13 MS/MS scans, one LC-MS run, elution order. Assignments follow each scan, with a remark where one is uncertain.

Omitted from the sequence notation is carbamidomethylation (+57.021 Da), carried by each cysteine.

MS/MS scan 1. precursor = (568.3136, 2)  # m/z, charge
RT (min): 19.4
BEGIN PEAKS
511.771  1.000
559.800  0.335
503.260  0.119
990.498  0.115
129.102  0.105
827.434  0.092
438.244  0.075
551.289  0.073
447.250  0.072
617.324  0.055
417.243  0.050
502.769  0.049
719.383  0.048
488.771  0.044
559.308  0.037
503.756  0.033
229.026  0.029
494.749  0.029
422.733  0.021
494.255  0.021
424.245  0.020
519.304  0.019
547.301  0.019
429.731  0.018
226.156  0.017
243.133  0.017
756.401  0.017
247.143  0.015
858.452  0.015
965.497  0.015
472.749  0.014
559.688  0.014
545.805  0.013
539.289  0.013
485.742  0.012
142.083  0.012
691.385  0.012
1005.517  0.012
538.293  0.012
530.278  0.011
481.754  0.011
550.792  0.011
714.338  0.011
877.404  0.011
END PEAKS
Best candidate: KYARAEREL - 0.99
PTMs: none; Monoisotopic mass: 1134.6146 Da; From protein: ATP synthase F(1) complex subunit gamma, mitochondrial (ATP5F1C, P36542); Location: 55-63; Measured neutral mass: 1134.613 Da
Ions assigned: 559.800: precursor-17^2, 990.498: y_8-17, 827.434: y_7-17, 438.244: b_7^2, 617.324: y_5, 417.243: y_3, 502.769: b_8^2, 719.383: b_6, 559.308: precursor-18^2, 422.733: y_7^2, 494.255: b_8-17^2, 519.304: b_4, 429.731: b_7-17^2, 243.133: y_2-18, 756.401: y_6-17, 858.452: b_7-17, 691.385: a_6

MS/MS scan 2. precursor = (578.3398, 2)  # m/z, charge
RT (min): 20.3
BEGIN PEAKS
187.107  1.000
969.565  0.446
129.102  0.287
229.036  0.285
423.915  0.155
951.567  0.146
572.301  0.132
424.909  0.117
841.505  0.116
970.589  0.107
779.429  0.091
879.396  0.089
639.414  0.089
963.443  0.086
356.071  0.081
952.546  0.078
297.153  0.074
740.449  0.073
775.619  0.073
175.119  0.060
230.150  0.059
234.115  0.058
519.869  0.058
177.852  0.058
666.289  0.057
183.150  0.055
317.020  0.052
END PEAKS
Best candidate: KTKPLATTQPA - 0.90
PTMs: none; Monoisotopic mass: 1154.6659 Da; From protein: Microtubule-associated protein 4 (MAP4, P27816); Location: 700-710; Measured neutral mass: 1154.665 Da
Ions assigned: 187.107: y_2, 969.565: b_9, 951.567: b_9-18, 841.505: b_8, 639.414: b_6, 952.546: b_9-17, 297.153: y_3-18, 740.449: b_7, 230.150: b_2

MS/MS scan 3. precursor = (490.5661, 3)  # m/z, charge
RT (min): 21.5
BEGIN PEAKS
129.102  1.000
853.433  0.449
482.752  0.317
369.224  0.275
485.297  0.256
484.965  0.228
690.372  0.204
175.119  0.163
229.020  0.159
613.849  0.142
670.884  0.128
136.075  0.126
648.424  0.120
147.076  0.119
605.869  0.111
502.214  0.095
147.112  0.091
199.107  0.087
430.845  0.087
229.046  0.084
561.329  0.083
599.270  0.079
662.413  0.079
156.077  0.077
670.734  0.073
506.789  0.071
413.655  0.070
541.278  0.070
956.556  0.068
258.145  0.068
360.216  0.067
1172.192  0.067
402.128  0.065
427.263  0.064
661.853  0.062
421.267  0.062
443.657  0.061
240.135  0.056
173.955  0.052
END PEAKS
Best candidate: KEEDPATGTGDPPR - 0.90
PTMs: none; Monoisotopic mass: 1468.6794 Da; From protein: Ubiquitin carboxyl-terminal hydrolase 5 (USP5, P45974); Location: 80-93; Measured neutral mass: 1468.676 Da
Ions assigned: 369.224: y_3, 175.119: y_1, 502.214: b_4, 599.270: b_5, 541.278: y_5, 258.145: b_2, 240.135: b_2-18

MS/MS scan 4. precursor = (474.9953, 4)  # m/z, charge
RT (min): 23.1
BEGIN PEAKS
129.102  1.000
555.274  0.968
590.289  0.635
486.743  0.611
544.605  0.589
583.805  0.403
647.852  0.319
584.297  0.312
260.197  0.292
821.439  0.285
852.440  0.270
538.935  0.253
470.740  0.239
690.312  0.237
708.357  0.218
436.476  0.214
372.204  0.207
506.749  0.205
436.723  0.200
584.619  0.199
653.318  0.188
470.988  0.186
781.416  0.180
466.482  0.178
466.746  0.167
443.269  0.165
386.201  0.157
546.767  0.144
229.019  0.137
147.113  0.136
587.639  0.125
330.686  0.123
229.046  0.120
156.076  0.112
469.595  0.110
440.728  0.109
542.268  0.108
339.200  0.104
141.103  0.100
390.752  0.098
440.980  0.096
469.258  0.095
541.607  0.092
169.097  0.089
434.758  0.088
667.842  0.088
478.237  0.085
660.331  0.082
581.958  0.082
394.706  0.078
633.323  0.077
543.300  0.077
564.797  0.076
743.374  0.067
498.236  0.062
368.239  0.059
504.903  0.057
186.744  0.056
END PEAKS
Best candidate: KFRMPQPSSGRESPRH - 0.90
PTMs: none; Monoisotopic mass: 1895.9537 Da; From protein: NADH dehydrogenase [ubiquinone] flavoprotein 3, mitochondrial (NDUFV3, P56181); Location: 93-108; Measured neutral mass: 1895.952 Da
Ions assigned: 555.274: y_10^2, 590.289: y_15^3, 470.740: precursor-17^4, 506.749: y_9^2, 470.988: precursor-17^4 13C, 781.416: y_6, 386.201: b_6-17^2, 546.767: y_10-17^2, 330.686: b_5^2, 156.076: y_1, 667.842: y_12^2, 478.237: b_8-17^2, 498.236: y_9-17^2

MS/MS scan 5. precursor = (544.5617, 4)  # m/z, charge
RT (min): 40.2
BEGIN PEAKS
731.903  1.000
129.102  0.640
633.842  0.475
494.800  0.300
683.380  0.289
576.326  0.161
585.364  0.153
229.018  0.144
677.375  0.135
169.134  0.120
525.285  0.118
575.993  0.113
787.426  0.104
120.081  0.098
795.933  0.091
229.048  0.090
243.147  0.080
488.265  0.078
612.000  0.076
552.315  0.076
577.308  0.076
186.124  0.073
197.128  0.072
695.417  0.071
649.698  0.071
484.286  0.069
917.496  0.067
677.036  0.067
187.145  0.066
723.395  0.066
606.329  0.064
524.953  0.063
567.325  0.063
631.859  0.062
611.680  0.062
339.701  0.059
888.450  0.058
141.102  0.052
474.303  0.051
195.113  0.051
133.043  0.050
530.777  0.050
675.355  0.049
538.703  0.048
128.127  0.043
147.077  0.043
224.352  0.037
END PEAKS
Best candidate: KTLGGKQPVYDTTIRTGRAL - 0.90
PTMs: none; Monoisotopic mass: 2174.2172 Da; From protein: Microtubule-actin cross-linking factor 1, isoforms 6/7 (MACF1, O94854); Location: 2726-2745; Measured neutral mass: 2174.218 Da
Ions assigned: 731.903: y_13^2, 633.842: y_11^2, 494.800: y_9^2, 683.380: y_12^2, 585.364: b_6, 169.134: PV-28 internal, 787.426: y_14-17^2, 795.933: y_14^2, 243.147: GGK internal, 488.265: y_13^3, 552.315: y_10^2, 186.124: GK internal, 197.128: PV internal, 695.417: b_7-18, 723.395: y_13-17^2, 606.329: b_17^3, 611.680: y_17^3

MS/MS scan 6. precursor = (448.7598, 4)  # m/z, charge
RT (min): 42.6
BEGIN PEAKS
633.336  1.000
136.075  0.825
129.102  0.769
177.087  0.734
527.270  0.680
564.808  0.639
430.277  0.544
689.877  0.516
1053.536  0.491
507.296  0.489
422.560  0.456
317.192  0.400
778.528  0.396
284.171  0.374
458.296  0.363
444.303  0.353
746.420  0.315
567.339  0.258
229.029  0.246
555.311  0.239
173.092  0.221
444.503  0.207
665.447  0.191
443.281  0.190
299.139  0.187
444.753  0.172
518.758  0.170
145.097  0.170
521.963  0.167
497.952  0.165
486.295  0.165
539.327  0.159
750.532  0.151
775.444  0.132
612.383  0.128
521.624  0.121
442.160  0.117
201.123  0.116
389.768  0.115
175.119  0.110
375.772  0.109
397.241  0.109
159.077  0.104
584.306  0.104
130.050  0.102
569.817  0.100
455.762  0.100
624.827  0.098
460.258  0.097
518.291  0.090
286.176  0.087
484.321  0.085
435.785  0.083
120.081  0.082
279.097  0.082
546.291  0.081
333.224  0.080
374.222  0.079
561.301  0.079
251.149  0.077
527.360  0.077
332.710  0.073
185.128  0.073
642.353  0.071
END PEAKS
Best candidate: KTALIHDGLARGIREAA - 0.99
PTMs: none; Monoisotopic mass: 1791.0115 Da; From protein: Small ribosomal subunit protein eS12 (RPS12, P25398); Location: 23-39; Measured neutral mass: 1791.010 Da
Ions assigned: 633.336: y_12^2, 564.808: y_11^2, 689.877: y_13^2, 507.296: y_10^2, 422.560: y_12^3, 317.192: b_9^3, 746.420: y_14^2, 555.311: y_16^3, 444.503: precursor-17^4, 444.753: precursor-17^4 13C, 521.963: y_15^3 13C, 497.952: y_14^3, 521.624: y_15^3, 397.241: b_4-17, 624.827: y_12-17^2, 460.258: y_13^3, 286.176: TAL internal, 527.360: b_5, 332.710: b_6^2
Apparently also in the isolation window: KKNLQYYDISA [z=3] - 177.087: y_2, 484.321: b_4, 612.383: b_5, 775.444: b_6, 1053.536: b_8

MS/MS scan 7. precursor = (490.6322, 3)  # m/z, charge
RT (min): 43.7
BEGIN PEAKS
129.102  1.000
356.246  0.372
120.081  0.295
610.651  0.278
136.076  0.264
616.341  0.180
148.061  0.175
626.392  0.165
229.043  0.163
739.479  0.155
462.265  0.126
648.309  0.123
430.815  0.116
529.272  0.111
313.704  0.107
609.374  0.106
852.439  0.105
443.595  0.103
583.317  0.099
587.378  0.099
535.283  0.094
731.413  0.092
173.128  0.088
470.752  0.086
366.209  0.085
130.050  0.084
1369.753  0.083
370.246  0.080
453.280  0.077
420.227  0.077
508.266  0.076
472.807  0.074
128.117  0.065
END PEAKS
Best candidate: KERVLIPVKQYP - 0.90
PTMs: none; Monoisotopic mass: 1468.8766 Da; From protein: KH domain-containing, RNA-binding, signal transduction-associated protein 1 (KHDRBS1, Q07666); Location: 157-168; Measured neutral mass: 1468.875 Da
Ions assigned: 136.076: imm. Y, 626.392: b_5, 739.479: b_6, 313.704: b_5^2, 609.374: b_5-17, 587.378: b_10-18^2, 535.283: y_4, 731.413: y_6, 366.209: y_6^2, 370.246: b_6^2, 420.227: KQY internal

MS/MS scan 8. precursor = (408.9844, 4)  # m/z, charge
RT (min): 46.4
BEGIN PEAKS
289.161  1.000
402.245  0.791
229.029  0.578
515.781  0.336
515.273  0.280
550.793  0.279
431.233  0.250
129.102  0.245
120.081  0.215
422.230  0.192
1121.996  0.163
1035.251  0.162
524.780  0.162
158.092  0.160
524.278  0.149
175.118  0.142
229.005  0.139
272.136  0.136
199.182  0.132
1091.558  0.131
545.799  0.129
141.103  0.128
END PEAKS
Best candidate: KYRPASASVSALIGGR - 0.90
PTMs: none; Monoisotopic mass: 1631.9107 Da; From protein: Isoform Crk-I of Adapter molecule crk (CRK, P46108-2); Location: 189-204; Measured neutral mass: 1631.908 Da
Ions assigned: 289.161: y_3, 402.245: y_4, 515.273: b_10-18^2, 550.793: b_11-18^2, 431.233: b_8^2, 422.230: b_8-18^2, 524.780: b_10^2 13C, 158.092: y_1-17, 524.278: b_10^2, 175.118: y_1, 272.136: y_3-17

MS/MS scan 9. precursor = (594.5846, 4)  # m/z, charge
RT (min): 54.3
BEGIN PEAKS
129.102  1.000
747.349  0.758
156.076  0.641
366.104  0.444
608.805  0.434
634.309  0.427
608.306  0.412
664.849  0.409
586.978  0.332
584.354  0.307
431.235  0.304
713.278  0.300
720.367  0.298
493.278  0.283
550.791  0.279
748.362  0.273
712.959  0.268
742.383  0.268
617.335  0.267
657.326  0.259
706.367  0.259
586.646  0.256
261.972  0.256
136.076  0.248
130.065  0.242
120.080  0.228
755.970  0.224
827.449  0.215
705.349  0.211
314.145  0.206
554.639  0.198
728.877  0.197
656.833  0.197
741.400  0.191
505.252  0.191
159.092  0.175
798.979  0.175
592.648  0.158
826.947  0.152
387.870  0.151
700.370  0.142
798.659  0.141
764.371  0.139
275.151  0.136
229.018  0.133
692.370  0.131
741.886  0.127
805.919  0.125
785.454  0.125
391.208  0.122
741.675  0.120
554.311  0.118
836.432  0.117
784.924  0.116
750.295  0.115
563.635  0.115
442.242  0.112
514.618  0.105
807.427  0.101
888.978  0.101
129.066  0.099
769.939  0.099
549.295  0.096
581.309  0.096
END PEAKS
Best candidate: KLEGHELPNELPAHLLPPSKR - 0.45
Measured neutral mass: 2374.309 Da
Ions assigned: 584.354: y_5, 706.367: b_13-17^2, 807.427: b_7

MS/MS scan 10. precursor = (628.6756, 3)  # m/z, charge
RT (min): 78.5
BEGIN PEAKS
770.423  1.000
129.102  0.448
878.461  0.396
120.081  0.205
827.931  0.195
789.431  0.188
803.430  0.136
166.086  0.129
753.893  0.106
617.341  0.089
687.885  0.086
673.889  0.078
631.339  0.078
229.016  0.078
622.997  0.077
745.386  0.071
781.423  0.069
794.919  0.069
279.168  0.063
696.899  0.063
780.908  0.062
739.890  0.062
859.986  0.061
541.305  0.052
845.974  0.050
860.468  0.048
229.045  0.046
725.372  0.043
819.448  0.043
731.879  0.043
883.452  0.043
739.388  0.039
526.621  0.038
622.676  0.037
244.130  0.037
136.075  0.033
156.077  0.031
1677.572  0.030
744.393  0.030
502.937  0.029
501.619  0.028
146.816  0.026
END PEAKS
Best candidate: KTDPVTGRSRGFGFVLF - 0.90
PTMs: none; Monoisotopic mass: 1883.0054 Da; From protein: Heterogeneous nuclear ribonucleoprotein D-like (HNRNPDL, O14979); Location: 180-196; Measured neutral mass: 1883.005 Da
Ions assigned: 770.423: y_14^2, 878.461: y_16^2, 120.081: imm. F, 827.931: y_15^2, 803.430: b_15^2, 166.086: y_1, 753.893: b_14^2, 622.997: precursor-17^3, 745.386: b_14-17^2, 794.919: b_15-17^2, 279.168: y_2, 541.305: b_5, 622.676: precursor-18^3

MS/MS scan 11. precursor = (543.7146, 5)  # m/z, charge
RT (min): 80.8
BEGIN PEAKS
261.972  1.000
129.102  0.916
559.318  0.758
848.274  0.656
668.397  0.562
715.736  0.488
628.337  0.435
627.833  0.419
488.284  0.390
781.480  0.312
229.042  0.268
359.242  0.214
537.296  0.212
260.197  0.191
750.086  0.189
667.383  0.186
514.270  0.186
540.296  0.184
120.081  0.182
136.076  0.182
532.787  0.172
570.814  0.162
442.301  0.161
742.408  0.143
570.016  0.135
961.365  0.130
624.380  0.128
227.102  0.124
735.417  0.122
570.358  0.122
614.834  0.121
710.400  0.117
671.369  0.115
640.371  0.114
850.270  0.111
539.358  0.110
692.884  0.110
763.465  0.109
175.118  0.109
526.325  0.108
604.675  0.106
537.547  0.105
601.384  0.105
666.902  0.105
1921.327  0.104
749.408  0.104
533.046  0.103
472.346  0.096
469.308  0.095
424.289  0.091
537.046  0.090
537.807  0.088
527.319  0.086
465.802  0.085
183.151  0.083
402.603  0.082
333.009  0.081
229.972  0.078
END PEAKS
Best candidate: KLQVTPEGRIPLKNIYRLFSADR - 0.90
PTMs: none; Monoisotopic mass: 2713.5392 Da; From protein: 1-phosphatidylinositol 4,5-bisphosphate phosphodiesterase beta-1 (PLCB1, Q9NQ66); Location: 160-182; Measured neutral mass: 2713.537 Da
Ions assigned: 715.736: y_18^3, 628.337: y_10^2 13C, 627.833: y_10^2, 514.270: y_8^2, 120.081: imm. F, 136.076: imm. Y, 570.814: y_9^2, 570.358: b_5, 640.371: y_16^3, 175.118: y_1, 666.902: b_12^2, 469.308: b_4

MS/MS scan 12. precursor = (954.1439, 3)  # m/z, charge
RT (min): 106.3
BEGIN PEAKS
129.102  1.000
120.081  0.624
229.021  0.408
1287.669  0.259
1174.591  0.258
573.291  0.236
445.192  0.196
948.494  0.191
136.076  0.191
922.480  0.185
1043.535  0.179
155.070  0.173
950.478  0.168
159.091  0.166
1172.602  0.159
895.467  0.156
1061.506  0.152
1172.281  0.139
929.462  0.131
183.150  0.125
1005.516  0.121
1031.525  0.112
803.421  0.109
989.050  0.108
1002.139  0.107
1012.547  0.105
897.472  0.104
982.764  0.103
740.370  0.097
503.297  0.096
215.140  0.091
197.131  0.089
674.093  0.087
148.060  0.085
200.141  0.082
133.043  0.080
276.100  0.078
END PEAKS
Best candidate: KQFVQWDELLCQLEAATQVKPAEE - 0.90
PTMs: only the fixed ones; Monoisotopic mass: 2859.4113 Da; From protein: Dynactin subunit 3 (DCTN3, O75935); Location: 163-186; Measured neutral mass: 2859.410 Da
Ions assigned: 120.081: b_2-18^2, 1287.669: b_10, 1174.591: b_9, 573.291: y_5, 445.192: y_4, 1043.535: y_10, 159.091: imm. W, 1061.506: b_8, 503.297: b_4, 148.060: y_1, 133.043: imm. C(cam)

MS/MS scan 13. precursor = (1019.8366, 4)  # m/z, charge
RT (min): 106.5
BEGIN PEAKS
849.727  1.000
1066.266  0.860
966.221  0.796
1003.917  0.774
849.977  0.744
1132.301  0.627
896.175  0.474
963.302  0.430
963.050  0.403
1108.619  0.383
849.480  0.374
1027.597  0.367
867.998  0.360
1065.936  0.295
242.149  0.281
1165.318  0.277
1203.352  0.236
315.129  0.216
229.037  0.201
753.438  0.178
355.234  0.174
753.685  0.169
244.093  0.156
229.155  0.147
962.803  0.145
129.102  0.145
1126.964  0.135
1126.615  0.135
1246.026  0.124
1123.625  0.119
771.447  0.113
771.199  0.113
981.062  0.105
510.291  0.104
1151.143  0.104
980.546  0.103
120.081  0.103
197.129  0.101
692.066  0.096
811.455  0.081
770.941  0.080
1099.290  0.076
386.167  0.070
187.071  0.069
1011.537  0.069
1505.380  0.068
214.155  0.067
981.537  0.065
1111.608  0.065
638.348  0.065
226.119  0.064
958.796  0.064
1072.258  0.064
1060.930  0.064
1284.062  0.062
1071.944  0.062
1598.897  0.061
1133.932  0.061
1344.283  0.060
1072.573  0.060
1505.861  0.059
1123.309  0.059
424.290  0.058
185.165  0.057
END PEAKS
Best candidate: KPVVQTTGNARIVQELPQLLDARSAPLIADQAVLQLLP - 0.90
PTMs: none; Monoisotopic mass: 4075.3157 Da; From protein: Neutral cholesterol ester hydrolase 1 (NCEH1, Q6PIU2); Location: 301-338; Measured neutral mass: 4075.317 Da
Ions assigned: 1066.266: b_30^3 13C, 966.221: b_27^3, 1003.917: b_28^3, 1132.301: b_32^3, 896.175: b_25^3, 1108.619: b_31^3, 1027.597: b_29^3, 867.998: b_16^2, 1065.936: b_30^3, 1165.318: b_33^3, 315.129: ADQ internal, 355.234: QLL internal, 229.155: y_2, 510.291: PLIAD internal, 1151.143: b_21^2, 980.546: b_18^2, 811.455: b_8, 386.167: ADQA internal, 1505.380: b_28^2, 638.348: PQLLDA internal, 424.290: b_4

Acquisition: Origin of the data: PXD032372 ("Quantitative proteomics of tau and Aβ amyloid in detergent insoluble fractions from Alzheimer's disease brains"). Organism: Homo sapiens. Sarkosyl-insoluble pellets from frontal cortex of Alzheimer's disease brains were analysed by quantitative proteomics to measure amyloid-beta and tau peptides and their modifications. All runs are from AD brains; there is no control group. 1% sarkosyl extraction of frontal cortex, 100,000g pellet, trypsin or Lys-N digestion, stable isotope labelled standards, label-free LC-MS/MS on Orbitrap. Recorded for this sample: material: frontal cortex; clinical group: Alzheimer's disease. Cleaved with Lys-N. Mass spectrometer: Orbitrap Eclipse. Fragmentation method: HCD.